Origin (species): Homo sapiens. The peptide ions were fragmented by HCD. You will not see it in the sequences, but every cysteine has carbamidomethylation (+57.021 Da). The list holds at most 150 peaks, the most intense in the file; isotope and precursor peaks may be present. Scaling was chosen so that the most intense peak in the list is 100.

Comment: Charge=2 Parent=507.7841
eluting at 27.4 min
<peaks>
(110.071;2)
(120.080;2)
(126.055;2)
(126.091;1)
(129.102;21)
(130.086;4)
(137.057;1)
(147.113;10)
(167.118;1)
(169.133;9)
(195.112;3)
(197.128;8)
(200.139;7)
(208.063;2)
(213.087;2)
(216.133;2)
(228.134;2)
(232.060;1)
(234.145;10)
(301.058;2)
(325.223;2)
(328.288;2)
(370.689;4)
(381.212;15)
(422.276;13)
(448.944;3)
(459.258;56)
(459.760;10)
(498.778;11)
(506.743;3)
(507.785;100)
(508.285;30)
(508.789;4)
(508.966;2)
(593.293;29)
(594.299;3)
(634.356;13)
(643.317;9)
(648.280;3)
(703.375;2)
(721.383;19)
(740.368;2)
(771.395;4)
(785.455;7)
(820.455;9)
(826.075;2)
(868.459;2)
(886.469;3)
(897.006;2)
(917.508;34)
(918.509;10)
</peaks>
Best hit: PPVKPDFSK (confidence 0.99)
Theoretical neutral mass: 1013.5546 Da | Matched intensity: 87% | Bonds covered: 7 of 8 | Species: Homo sapiens | Stretches of unproven order: P5-D6
Marked peaks: 147.11 [y1 +K] | 234.15 [y2 +S] | 381.21 [y3 +F] | 593.29 [y5 +PD] | 721.38 [y6 +K] | 820.46 [y7 +V] | 917.51 [y8 +P] | 459.26 [y8++] | 195.11 [b2 +PP] | 422.28 [b4 +VK] | 634.36 [b6 +PD] | 868.46 [b8 +FS] | 129.10 [y1-H2O] | 130.09 [y1-NH3] | 216.13 [y2-H2O] | 703.38 [y6-H2O] | 167.12 [a2] | 498.78 [parent-H2O++] | 507.79 [parent++] | 169.13 [int PV-CO] | 197.13 [int PV] | 213.09 [int PD] | 325.22 [int PVK] | 120.08 [imm(F)] | 459.76 [y8++ isotope] | 508.29 [parent++ isotope] | 508.79 [parent++ 2nd isotope] | 594.30 [y5 isotope] | 918.51 [y8 isotope]